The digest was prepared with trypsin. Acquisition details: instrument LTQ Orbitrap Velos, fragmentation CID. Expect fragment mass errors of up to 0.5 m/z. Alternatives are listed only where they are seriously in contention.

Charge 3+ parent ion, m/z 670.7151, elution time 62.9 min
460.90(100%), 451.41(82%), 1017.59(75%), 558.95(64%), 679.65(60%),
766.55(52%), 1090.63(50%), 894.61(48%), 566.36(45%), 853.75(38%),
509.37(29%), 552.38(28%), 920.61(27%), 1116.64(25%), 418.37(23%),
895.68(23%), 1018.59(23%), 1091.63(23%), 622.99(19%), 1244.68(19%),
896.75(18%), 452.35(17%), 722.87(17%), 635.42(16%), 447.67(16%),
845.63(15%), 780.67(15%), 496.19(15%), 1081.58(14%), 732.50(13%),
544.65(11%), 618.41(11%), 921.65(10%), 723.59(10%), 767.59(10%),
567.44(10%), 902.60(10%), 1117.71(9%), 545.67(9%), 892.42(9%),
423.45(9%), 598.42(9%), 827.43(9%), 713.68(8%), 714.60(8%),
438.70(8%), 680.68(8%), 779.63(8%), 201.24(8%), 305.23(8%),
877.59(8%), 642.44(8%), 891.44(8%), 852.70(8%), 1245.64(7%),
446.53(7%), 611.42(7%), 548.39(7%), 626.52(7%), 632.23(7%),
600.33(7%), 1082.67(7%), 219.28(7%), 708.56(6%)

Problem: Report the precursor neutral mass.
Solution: First m/z − 1.00728, then × 3: 2009.123 Da.

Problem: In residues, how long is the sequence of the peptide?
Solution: It contains 13 residues.

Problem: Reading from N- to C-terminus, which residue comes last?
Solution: Residue: lysine (K).

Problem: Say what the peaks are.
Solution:
y1 +K[+304.2054]	451.41
y2 +D	566.36
y4 +IS	766.55
y5 +Q	894.61
b1 +[+304.2054]-I	418.37
b3 +AE	618.41
b4 +N	732.50
b5 +L	845.63
b5²⁺	423.45
b6 +G	902.60
b7 +D	1017.59
b7²⁺	509.37
b8 +V	1116.64
b8²⁺	558.95
b9 +Q	1244.68
b9²⁺	622.99
b10²⁺ +I	679.65
b11²⁺ +S	722.87
b12²⁺ +D	780.67
y2-H2O	548.39
y3-H2O	635.42
y5-NH3	877.59
b3-H2O	600.33
y1 M+1	452.35
y2 M+1	567.44
y4 M+1	767.59
y5 M+1	895.68
b7 M+1	1018.59
b8 M+1	1117.71
b9 M+1	1245.64

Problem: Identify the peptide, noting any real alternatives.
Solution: [+304.2054]-IAENLGDVQISDK[+304.2054]
Confidence: 0.99

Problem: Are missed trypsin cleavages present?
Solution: Zero.